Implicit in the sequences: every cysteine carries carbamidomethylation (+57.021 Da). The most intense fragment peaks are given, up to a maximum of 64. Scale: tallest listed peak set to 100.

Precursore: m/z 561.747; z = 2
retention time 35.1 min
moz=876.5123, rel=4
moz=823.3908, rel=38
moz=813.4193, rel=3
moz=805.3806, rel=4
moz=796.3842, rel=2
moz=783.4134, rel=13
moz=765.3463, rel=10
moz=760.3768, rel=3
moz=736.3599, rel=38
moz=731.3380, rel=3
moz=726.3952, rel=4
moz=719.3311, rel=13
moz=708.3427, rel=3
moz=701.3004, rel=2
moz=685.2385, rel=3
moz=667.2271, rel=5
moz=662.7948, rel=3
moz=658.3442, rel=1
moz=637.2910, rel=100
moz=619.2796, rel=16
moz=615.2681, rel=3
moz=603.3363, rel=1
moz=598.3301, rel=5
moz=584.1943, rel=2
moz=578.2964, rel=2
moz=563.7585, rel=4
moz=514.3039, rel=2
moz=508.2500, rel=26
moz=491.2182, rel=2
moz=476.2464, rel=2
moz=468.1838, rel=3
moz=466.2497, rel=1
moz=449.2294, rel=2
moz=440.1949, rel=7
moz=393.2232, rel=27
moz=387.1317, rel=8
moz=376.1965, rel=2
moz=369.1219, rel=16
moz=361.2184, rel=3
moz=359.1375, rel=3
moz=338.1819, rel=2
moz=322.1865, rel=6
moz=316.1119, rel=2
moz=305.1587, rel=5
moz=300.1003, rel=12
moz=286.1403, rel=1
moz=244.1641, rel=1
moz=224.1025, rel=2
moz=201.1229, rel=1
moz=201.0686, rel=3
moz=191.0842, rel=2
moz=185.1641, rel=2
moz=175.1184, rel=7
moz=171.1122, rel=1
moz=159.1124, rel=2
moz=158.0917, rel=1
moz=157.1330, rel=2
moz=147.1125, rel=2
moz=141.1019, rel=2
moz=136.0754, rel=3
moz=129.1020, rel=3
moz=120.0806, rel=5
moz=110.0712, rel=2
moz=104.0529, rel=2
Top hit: (pyro)-QGMSVEDAFR, probability 99%
Elemental formula: C47H71N13O17S | Share of listed intensity explained: 72% | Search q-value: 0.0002 | Protein: Acetohydroxy-acid reductoisomerase (PPAR00522_LOCUS1196, A0A7S0UNF4) | Residues the ladder does not order: Q1-M3
Peaks accounted for:
imm(M)	104.0529
imm(F)	120.0806
y1-17	158.0917
y1	175.1184
b3	300.1003
y2-17	305.1587
internal EDA	316.1119
y2	322.1865
a4	359.1375
b4-18	369.1219
y3-17	376.1965
b4	387.1317
y3	393.2232
y4-17	491.2182
y4	508.2500
y5-18	619.2796
y5	637.2910
y6-17	719.3311
y6	736.3599
y7-18	805.3806
y7	823.3908

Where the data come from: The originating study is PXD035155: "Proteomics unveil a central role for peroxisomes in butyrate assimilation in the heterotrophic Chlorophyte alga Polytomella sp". This sample is of Polytomella sp. SAG 198.80 origin. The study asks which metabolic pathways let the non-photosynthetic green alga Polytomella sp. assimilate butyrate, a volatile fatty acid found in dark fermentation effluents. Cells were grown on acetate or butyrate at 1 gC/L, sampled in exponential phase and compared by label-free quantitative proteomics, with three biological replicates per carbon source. The proteins underwent trypsin digestion. Mass spectrometer: Q Exactive HF.